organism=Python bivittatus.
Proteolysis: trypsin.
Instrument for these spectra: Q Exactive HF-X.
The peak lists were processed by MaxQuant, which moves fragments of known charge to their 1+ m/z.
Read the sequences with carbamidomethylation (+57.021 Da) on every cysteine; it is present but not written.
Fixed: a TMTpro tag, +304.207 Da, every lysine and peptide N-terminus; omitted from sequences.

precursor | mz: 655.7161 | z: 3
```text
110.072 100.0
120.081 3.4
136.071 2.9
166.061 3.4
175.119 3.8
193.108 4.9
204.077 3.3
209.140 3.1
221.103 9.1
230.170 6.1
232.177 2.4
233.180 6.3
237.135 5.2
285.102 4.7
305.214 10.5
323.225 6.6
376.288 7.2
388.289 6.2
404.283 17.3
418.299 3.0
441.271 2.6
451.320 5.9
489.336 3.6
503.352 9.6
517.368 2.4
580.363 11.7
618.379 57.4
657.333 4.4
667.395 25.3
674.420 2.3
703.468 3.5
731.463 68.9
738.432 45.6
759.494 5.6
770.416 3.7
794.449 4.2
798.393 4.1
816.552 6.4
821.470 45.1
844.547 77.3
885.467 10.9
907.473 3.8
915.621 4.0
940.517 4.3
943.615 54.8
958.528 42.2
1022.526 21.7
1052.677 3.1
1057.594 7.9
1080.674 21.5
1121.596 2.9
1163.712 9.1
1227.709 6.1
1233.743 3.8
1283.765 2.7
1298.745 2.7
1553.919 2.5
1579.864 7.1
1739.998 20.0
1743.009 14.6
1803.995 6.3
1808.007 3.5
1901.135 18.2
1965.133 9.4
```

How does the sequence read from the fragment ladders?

Precursor: m/z 655.7161; charge: 3+; neutral mass: 1964.126 Da.

From a start of water plus a proton (19.018), the y ions read from the C-terminal end:
y2 580.363: +561.345 = a gap that may be E + K(+304.21) (this step gives no order)
y3 667.395: +87.032 = S
y4 738.432: +71.037 = A
y5 885.467: +147.035 = M(+15.99)
y6 1022.526: +137.059 = H
y7 1121.596: +99.070 = V
From the final y ion to the whole peptide (MH+): 843.54 = a stretch of undetermined residues

b ladder, read from the N-terminal end, beginning with a proton (1.007):
b1 404.283: +403.276 = V with the terminal +304.21
b2 503.352: +99.069 = V
b3 618.379: +115.027 = D
b4 731.463: +113.084 = L/I
b5 844.547: +113.084 = L/I
b6 943.615: +99.068 = V
b7 1080.674: +137.059 = H
b8 1227.709: +147.035 = M(+15.99)
b9 1298.745: +71.036 = A
MH+ minus water minus the last b ion: 648.38 = a stretch of undetermined residues

Sequence with mass gaps: VVDLLVHM[Oxidation]AS[gap 561.345]. L is written for L/I.

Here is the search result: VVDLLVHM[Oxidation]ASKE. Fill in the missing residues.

Gap 561.345 -> K[TMTpro]E (561.345)
The peptide's calculated mass is 1964.126 Da.

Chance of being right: 99%
Assignments:
mz,ion
110.07,immonium H
209.14,VH-CO internal
237.14,VH internal
285.10,HM[Oxidation] internal
305.21,tag ion
376.29,a1
404.28,b1
441.27,VDLL internal
503.35,b2
580.36,y2
618.38,b3
667.40,y3
703.47,a4
731.46,b4
738.43,y4
816.55,a5
821.47,y5-CH4SO
844.55,b5
885.47,y5
915.62,a6
943.62,b6
958.53,y6-CH4SO
1022.53,y6
1052.68,a7
1057.59,y7-CH4SO
1080.67,b7
1121.60,y7
1163.71,b8-CH4SO
1227.71,b8
1283.77,y9-CH4SO
1298.75,b9
1965.13,precursor